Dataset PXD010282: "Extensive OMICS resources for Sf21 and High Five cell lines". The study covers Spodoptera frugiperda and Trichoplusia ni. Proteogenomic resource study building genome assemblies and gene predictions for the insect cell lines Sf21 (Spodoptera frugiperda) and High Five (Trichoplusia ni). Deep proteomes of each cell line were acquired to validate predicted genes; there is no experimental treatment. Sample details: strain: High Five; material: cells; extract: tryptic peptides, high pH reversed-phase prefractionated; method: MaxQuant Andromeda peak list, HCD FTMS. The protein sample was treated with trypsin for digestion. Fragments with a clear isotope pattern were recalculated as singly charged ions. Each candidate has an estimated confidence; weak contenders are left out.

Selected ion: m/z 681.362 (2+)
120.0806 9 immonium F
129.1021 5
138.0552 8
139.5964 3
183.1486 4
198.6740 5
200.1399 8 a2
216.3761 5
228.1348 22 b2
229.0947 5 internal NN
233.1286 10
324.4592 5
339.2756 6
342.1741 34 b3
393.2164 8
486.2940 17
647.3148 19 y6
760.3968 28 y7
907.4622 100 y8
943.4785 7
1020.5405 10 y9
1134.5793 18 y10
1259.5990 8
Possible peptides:
1. INNIFINTDAAR, tentative
2. LNNIFINTDAAR, speculative
I/L variants: identical fragment masses.
Precursor neutral mass: 1360.709 Da